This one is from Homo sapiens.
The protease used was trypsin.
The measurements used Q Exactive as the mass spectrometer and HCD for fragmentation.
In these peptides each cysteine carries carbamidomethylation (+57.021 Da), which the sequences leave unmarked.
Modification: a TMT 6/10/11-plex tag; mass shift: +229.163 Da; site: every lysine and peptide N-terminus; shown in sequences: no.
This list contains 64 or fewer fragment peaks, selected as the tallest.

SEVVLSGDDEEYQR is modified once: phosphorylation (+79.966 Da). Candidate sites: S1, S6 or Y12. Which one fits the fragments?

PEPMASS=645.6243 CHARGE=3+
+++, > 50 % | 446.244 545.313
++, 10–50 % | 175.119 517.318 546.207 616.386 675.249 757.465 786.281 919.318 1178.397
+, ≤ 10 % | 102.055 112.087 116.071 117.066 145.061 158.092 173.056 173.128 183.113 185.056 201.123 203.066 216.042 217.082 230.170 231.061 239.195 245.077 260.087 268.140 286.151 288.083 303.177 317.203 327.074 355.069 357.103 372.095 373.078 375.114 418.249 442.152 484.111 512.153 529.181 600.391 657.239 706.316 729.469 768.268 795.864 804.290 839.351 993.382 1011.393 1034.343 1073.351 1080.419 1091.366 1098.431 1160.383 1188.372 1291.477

The site that agrees with y3 at 546.207, y4 at 675.249 and y6 at 919.318 is Y12 and not S6. A fit to b2 at 446.244, b3 at 545.313 and y4 at 675.249 is obtained with Y12 and not with S1. Answer: Y12 (SEVVLSGDDEEY(+79.97)QR).

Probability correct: 99%
Peak assignments: 175.119 y1; 303.177 y2; 546.207 y3; 675.249 y4; 804.290 y5; 919.318 y6; 1034.343 y7; 1091.366 y8; 1178.397 y9; 1291.477 y10; 317.203 b1; 446.244 b2; 545.313 b3; 757.465 b5; 158.092 y1-NH3; 286.151 y2-NH3; 529.181 y3-NH3; 657.239 y4-H2O; 786.281 y5-H2O; 1073.351 y8-H2O; 1160.383 y9-H2O; 418.249 a2; 517.318 a3; 729.469 a5; 117.066 int. SG-CO; 145.061 int. SG; 173.056 int. GD; 173.128 int. LS-CO; 183.113 int. LS-H2O; 201.123 int. LS; 203.066 int. DD-CO; 217.082 int. DE-CO; 231.061 int. DD; 245.077 int. DE; 260.087 int. SGD; 288.083 int. GDD; 355.069 int. EY(+79.97)-H2O; 372.095 int. Y(+79.97)Q; 373.078 int. EY(+79.97); 375.114 int. SGDD; 102.055 imm E; 112.087 imm R-NH3; 216.042 imm Y(ph); 230.170 tag ion